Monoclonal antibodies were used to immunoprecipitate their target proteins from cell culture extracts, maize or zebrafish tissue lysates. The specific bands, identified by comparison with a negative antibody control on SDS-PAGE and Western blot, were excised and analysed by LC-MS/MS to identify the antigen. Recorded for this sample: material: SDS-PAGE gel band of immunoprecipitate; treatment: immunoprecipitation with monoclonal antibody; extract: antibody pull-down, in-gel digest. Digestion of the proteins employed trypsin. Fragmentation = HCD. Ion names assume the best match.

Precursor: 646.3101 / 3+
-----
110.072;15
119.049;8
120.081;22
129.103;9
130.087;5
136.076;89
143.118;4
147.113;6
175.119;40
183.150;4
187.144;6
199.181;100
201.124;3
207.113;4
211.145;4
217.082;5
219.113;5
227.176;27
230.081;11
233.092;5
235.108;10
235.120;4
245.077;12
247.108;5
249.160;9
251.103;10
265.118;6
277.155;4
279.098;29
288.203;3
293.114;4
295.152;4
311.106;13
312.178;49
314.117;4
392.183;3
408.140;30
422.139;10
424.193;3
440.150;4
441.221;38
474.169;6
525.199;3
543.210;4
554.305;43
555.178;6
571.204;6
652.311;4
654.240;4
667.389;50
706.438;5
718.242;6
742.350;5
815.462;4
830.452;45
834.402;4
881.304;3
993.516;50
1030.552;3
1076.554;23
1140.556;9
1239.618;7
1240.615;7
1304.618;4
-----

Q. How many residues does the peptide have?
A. Residue count: 14.

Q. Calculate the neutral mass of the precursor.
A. 1935.908 Da, which is the difference m/z − 1.00728 multiplied by 3.

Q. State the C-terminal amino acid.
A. R (arginine).

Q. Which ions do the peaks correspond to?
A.
175.12: y(1) +R
312.18: y(2) +H
441.22: y(3) +E
554.31: y(4) +I
667.39: y(5) +L
830.45: y(6) +Y
993.52: y(7) +Y
1140.56: y(8) +M[+15.9949]
652.31: y(9)^2+ +Y
227.18: b(2) +LL
295.15: y(2)-NH3
424.19: y(3)-NH3
1076.55: y(8)-CH4SO
1239.62: y(9)-CH4SO
199.18: a(2)
217.08: internal DE-CO
245.08: internal DE
249.16: internal LY-CO
251.10: internal YD-CO
265.12: internal EY-CO
277.16: internal LY
279.10: internal YD
293.11: internal EY
311.11: internal YM[+15.9949]
392.18: internal LYD
408.14: internal YDE
422.14: internal EYM[+15.9949]-H2O
440.15: internal EYM[+15.9949]
474.17: internal YM[+15.9949]Y
555.18: internal DEYM[+15.9949]
571.20: internal YDEY
110.07: Imm-H
136.08: Imm-Y
1240.62: y(9)-CH4SO isotope

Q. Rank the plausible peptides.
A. LLYDEYM[+15.9949]YYLIEHR
How sure: almost certain

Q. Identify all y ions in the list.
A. y1, y2, y3, y4, y5, y6, y7, y8 and y9.

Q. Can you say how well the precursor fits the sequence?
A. Taking 646.3098 as the calculated m/z, the error equals +0.4 ppm.

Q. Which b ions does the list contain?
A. b2.